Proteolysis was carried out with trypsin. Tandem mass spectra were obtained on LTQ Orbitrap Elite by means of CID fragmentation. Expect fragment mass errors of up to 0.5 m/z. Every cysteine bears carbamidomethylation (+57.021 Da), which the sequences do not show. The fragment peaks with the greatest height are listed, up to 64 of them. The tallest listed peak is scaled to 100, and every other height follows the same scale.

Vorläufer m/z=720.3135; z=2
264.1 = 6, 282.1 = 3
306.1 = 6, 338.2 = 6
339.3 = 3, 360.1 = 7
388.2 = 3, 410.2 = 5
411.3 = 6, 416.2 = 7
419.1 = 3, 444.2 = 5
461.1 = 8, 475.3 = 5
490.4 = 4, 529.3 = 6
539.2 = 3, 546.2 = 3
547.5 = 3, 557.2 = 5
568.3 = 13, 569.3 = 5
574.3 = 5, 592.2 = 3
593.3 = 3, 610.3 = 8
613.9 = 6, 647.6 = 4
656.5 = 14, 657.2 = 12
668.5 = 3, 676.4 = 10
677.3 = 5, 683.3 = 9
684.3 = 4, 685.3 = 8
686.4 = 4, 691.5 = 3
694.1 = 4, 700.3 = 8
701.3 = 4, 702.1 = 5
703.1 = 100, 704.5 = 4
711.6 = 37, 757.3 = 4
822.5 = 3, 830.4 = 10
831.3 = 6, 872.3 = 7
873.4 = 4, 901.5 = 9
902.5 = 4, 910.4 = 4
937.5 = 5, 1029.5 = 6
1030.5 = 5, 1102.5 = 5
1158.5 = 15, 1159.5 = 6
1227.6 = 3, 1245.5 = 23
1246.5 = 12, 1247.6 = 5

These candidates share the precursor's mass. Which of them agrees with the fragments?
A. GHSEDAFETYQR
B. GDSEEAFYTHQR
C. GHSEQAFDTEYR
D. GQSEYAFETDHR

Chosen: C (GHSEQAFDTEYR). In terms of matched b and y ions, the counts are 8 for A, 3 for B, 17 for C and 2 for D.

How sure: 99%
Annotation: 338.2 y2; 568.3 y4; 683.3 y5; 830.4 y6; 901.5 y7; 1029.5 y8; 1158.5 y9; 1245.5 y10; 282.1 b3; 411.3 b4; 539.2 b5; 610.3 b6; 757.3 b7; 872.3 b8; 1102.5 b10; 1227.6 y10-H2O; 264.1 b3-H2O; 592.2 b6-H2O; 593.3 b6-NH3; 711.6 parent-H2O 2+; 569.3 y4 iso1; 684.3 y5 iso1; 831.3 y6 iso1; 873.4 b8 iso1; 902.5 y7 iso1; 1159.5 y9 iso1; 1246.5 y10 iso1